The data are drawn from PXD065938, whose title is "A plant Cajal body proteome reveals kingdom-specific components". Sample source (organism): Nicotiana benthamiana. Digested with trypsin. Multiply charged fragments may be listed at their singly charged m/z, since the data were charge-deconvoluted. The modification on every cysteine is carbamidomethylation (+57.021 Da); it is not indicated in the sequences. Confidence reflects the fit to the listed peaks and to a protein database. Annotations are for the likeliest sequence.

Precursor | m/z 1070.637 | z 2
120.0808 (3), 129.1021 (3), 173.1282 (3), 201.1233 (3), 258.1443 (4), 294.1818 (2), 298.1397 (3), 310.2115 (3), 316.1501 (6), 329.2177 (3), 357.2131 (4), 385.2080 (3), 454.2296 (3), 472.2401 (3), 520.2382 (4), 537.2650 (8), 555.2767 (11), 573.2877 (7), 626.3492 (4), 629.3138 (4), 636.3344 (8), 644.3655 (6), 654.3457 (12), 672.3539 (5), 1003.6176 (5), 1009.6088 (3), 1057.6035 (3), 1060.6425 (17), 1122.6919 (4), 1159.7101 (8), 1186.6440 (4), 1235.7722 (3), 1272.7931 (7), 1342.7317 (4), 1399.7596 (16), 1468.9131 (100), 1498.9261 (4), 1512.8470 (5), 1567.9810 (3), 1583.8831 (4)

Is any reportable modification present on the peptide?
No reportable modification.

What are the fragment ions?
1468.91 y14
1060.64 y10
654.35 b7-H2O
555.28 b6-H2O
1159.71 y11
573.29 b6
1272.79 y12
316.15 internal VDT
644.37 a7
1003.62 y9
672.35 b7
258.14 b3
357.21 b4
1567.98 y15
454.23 b5-H2O
472.24 b5
310.21 internal PVL
329.22 y3-H2O
129.10 y1-H2O
201.12 b2
298.14 internal VDT-H2O
120.08 Imm-F
385.21 internal LGVD
173.13 a2

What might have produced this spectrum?
SLGVDTVPVLVGPVSFLLLSK
How sure: 99%
Not ruled out: none in contention